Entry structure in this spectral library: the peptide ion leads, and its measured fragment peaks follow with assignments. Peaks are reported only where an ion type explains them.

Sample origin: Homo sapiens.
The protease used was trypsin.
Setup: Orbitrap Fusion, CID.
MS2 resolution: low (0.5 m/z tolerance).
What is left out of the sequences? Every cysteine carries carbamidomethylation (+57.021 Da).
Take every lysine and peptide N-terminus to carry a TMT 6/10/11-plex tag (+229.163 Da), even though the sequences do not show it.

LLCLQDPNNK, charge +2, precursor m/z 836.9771
343.3 5 b1
376.3 6 y1
456.3 6 b2
490.3 3 y2
588.4 3 a3
616.5 9 b3
684.4 4 y4-NH3
701.6 100 y4
729.6 10 b4
816.2 12 y5
817.3 3 y5 M+1
828.2 12 p-H2O²⁺
857.6 8 b5
972.6 93 b6
Probability correct: 99%

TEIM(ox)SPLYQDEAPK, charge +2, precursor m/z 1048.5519
460.4 21 b2
473.3 100 y2
544.3 34 y3
573.2 29 b3
656.2 20 y4-NH3
673.3 63 y4
788.3 19 y5
1039.3 21 p-H2O²⁺
1289.5 49 y9
1359.5 41 y10-NH3
1360.3 11 y10-NH3 M+1
1376.6 36 y10
1377.7 10 y10 M+1
1423.6 52 b10
1424.6 13 b10 M+1
1552.8 32 b11
1553.7 9 b11 M+1
1623.8 63 b12
1624.8 17 b12 M+1
Probability correct: 99%

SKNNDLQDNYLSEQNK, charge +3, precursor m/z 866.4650
376.2 9 y1
490.3 10 y2
491.3 4 y2 M+1
509.6 63 b5²⁺
566.0 12 b6²⁺
618.4 19 y3
619.4 6 y3 M+1
630.1 22 b7²⁺
687.7 100 b8²⁺
744.7 59 b9²⁺
747.3 14 y4
748.4 5 y4 M+1
788.3 5 b3
789.3 3 b3 M+1
816.4 8 y5-H2O
826.1 79 b10²⁺
834.3 54 y5
835.3 28 y5 M+1
848.8 19 y12²⁺
882.8 25 b11²⁺
917.0 13 b12-H2O²⁺
926.0 13 b12²⁺
947.2 22 y6
948.2 14 y6 M+1
990.6 28 b13²⁺
1054.7 18 b14²⁺
1111.8 23 b15²⁺
1339.4 5 y9
1340.5 4 y9 M+1
1373.6 4 b8
1580.8 6 y11
Probability correct: 99%